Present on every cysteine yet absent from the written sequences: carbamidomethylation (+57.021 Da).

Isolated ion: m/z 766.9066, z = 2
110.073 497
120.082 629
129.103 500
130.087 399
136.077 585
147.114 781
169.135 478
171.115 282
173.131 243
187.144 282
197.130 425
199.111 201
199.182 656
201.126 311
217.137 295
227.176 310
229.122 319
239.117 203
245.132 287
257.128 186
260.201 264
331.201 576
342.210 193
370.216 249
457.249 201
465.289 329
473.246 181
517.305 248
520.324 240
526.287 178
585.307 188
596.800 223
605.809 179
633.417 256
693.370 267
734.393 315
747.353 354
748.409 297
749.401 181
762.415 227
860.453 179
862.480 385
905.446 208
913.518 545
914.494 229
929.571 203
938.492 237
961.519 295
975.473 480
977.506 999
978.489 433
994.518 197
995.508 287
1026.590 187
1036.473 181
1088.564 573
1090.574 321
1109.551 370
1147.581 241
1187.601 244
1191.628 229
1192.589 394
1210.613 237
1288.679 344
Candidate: FPTVLDITAEDPSK
Reliability: 99%
Formula: C69H109N15O24; Calculated monoisotopic mass: 1531.7770 Da; Share of listed intensity explained: 28%; Bonds covered: 8 of 13; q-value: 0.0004; Protein match: Histone acetyltransferase type B catalytic subunit (HAT1, O14929); Residues: 267-280
Annotation: imm. F 120.082, y1-18 129.103, y1-17 130.087, y1 147.114, a2 217.137, b2 245.132, y3 331.201, y11-18^2 585.307, y13^2 693.370, y7 747.353, y8 860.453, y9 975.473, y10 1088.564, y12 1288.679

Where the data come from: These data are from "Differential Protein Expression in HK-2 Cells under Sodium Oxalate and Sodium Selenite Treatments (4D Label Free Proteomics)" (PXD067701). The sample is from Homo sapiens. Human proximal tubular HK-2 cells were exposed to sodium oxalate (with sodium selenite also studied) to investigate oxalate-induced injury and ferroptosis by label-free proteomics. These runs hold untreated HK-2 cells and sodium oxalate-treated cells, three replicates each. The sample: strain: HK-2; material: cells; treatment: sodium oxalate. Proteins were subjected to digestion with trypsin. Which instrument and fragmentation? Q Exactive and HCD.